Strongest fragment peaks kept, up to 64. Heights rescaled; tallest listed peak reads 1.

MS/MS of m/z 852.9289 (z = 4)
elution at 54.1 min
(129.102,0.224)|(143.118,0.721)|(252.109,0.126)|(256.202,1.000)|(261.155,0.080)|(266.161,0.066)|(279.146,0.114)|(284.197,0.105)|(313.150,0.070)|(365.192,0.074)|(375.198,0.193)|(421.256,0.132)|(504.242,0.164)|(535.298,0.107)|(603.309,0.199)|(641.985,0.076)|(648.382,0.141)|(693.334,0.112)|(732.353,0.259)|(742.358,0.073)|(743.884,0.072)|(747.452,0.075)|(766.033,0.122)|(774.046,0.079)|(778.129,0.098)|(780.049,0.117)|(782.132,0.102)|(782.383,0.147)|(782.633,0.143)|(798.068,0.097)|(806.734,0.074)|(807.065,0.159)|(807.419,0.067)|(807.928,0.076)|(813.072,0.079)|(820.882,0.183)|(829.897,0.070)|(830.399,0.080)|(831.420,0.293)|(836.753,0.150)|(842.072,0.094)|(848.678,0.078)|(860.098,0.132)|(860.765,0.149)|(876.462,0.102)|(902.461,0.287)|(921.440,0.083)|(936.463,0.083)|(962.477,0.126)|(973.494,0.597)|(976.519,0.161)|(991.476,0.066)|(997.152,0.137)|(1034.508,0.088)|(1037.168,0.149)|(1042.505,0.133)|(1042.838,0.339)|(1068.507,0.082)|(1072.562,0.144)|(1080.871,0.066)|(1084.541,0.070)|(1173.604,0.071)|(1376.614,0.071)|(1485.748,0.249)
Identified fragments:
129.102 y1-H2O
143.118 a1
252.109 int HN
256.202 a2
261.155 y2
266.161 int HK
284.197 b2
313.150 int PTN
365.192 int IHN
375.198 y3
421.256 b3
504.242 y4
535.298 b4
603.309 y5
641.985 b16+++
648.382 b5
732.353 y6
747.452 b6
782.132 y28++++
782.383 y28++++ M+1
782.633 y28++++ M+2
829.897 b14++
830.399 b14++ M+1
831.420 y7
848.678 precursor-NH3++++
860.098 b23+++
902.461 y8
962.477 b16++
973.494 y9
976.519 b8
1042.505 y28+++
1042.838 y28+++ M+1
1072.562 y10
1084.541 y20++
1173.604 y11
1485.748 y14
Top candidate: (+57.02)-LIHNLVNDQHTNSDHKPTNTVAAVEVENNK - more likely than not
Observed mass: 3407.686 Da

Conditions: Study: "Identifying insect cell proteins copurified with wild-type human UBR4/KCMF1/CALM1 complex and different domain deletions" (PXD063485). Biological source: Trichoplusia ni. Human UBR4/KCMF1/CALM1 E4 ubiquitin ligase complexes (wild type and deletions of the KCMF1 ZZ-DZB domain, the UBR4 BS2 domain or the UBR4 UBL domain) were purified from insect cells. LC-MS identified insect proteins that copurify with the complexes, looking for proteins lost on domain deletion. Digests with three proteases were used to map the native N-termini of the copurified proteins. Each run is a combined search result covering several complex variants. Complexes overexpressed in High Five cells, purified by HisTrap and size-exclusion chromatography; in-solution urea denaturation, DTT/IAA, digestion with trypsin, LysC or AspN (semi-specific N-terminal search); Orbitrap Exploris 480. The sample: strain: High Five cells; material: purified recombinant human UBR4/KCMF1/CALM1 complex with copurified insect proteins; extract: HisTrap affinity and size-exclusion purification. The enzyme used for digestion was trypsin. The mass spectrometer used was Orbitrap Exploris 480, with HCD as the fragmentation method.